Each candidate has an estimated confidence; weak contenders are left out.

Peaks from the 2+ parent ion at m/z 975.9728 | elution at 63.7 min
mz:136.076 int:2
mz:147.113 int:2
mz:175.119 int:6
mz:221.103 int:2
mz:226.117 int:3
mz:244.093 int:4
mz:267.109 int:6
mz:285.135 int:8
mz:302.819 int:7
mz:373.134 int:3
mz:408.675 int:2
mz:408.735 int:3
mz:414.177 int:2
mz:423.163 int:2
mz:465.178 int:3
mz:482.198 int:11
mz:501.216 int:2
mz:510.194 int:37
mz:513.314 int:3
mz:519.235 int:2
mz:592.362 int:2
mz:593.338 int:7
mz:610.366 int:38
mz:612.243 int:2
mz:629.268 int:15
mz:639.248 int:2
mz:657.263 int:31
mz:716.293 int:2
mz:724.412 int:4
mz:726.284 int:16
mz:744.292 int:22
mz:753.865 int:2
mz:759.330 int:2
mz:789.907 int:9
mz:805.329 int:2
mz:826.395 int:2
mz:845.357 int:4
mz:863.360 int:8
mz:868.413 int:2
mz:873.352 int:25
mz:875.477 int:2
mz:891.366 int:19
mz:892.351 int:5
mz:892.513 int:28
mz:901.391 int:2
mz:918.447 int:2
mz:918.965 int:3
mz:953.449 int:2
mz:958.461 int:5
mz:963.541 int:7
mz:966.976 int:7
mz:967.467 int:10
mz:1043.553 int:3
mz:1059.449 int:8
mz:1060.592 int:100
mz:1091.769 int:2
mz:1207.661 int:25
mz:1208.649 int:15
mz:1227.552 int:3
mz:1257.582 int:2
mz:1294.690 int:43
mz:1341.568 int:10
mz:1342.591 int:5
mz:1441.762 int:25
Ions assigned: 175.119 (y1) | 244.093 (b2) | 267.109 (EH internal) | 285.135 (HF internal) | 373.134 (b3) | 414.177 (EHF internal) | 482.198 (a4) | 510.194 (b4) | 513.314 (y4) | 519.235 (HFSF internal) | 593.338 (y5-NH3) | 610.366 (y5) | 629.268 (a5) | 639.248 (b5-H2O) | 657.263 (b5) | 724.412 (y6) | 726.284 (b6-H2O) | 744.292 (b6) | 759.330 (b14-H2O++) | 789.907 (y14++) | 873.352 (b7-H2O) | 875.477 (y8-NH3) | 891.366 (b7) | 892.513 (y8) | 918.447 (y16++) | 963.541 (y9) | 966.976 (parent-H2O++) | 967.467 (parent-NH3++) | 1043.553 (y10-NH3) | 1059.449 (b9) | 1060.592 (y10) | 1207.661 (y11) | 1227.552 (b11) | 1294.690 (y12) | 1341.568 (b12) | 1441.762 (y13)
Peptide candidates:
  DQEHFSFPAPANPPLQR [very high]
Modified residues: none
Chemical formula: C88H127N25O26
Mass error: -3.8 ppm
Intensity explained: 86%
Backbone bonds with an ion: 13 of 16
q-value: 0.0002
Organism: Mus musculus
Order taken from the database: P10-A11, P14-Q16

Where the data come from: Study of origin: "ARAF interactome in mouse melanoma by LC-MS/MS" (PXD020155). Sample species: Mus musculus. Sample conditions: strain: NRAS-mutated mouse melanoma cells; material: cultured melanoma cells; medium: HAM F-12 with 10% fetal bovine serum; extract: anti-ARAF immunoprecipitation, on-bead tryptic digest. Digestion of the proteins employed trypsin. Note that the data were acquired on Q Exactive HF-X with HCD fragmentation.